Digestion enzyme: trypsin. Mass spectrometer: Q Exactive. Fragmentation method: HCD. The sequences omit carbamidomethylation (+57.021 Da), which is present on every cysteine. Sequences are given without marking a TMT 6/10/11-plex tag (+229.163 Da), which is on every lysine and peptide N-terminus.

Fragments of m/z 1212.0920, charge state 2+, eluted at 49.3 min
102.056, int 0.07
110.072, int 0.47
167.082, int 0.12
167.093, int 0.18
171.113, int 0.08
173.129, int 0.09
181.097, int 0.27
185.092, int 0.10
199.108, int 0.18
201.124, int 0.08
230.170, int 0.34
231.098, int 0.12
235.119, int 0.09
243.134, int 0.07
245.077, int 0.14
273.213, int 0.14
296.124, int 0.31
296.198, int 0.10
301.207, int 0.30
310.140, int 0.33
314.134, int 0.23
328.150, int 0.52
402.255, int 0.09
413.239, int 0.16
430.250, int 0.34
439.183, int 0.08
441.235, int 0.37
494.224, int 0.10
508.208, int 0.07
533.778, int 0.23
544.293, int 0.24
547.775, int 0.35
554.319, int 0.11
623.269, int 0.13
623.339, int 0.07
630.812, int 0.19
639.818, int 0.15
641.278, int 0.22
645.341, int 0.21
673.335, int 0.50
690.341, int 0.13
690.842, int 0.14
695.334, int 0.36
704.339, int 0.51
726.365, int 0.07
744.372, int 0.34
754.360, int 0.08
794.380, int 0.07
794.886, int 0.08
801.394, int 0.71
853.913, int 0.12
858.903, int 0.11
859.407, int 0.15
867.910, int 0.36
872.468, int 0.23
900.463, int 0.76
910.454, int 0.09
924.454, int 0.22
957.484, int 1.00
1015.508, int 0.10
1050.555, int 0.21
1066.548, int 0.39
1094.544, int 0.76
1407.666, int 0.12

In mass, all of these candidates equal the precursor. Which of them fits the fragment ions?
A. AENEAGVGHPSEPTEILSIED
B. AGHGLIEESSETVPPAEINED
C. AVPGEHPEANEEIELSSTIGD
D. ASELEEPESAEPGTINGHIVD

Which one? A, AENEAGVGHPSEPTEILSIED. Matched b and y ions stand at 14 for A, 1 for B, 1 for C and 1 for D.

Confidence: 99%
Fragment ions:
imm(E): 102.056
imm(H): 110.072
internal PS-H2O: 167.082
internal PT-CO: 171.113
internal LS-CO: 173.129
internal PT-H2O: 181.097
internal PS: 185.092
internal PT: 199.108
internal LS: 201.124
tag ion: 230.170
internal TE: 231.098
internal HP: 235.119
internal EI: 243.134
y2-H2O: 245.077
a1: 273.213
internal PSE-H2O: 296.124
b1: 301.207
internal EPT-H2O: 310.140
internal PSE: 314.134
internal EPT: 328.150
a2: 402.255
b2: 430.250
internal PTEI: 441.235
b3: 544.293
internal PTEIL: 554.319
b11-H2O++: 630.812
b11++: 639.818
internal PSEPTE: 641.278
a4: 645.341
b4: 673.335
b12-H2O++: 695.334
b12++: 704.339
b5-H2O: 726.365
b5: 744.372
b14-H2O++: 794.380
b14-H2O++ M+1: 794.886
b6: 801.394
b15-H2O++: 858.903
b15-H2O++ M+1: 859.407
b15++: 867.910
a7: 872.468
b7: 900.463
b16++: 924.454
b8: 957.484
b18-H2O++: 1015.508
a9: 1066.548
b9: 1094.544
b12: 1407.666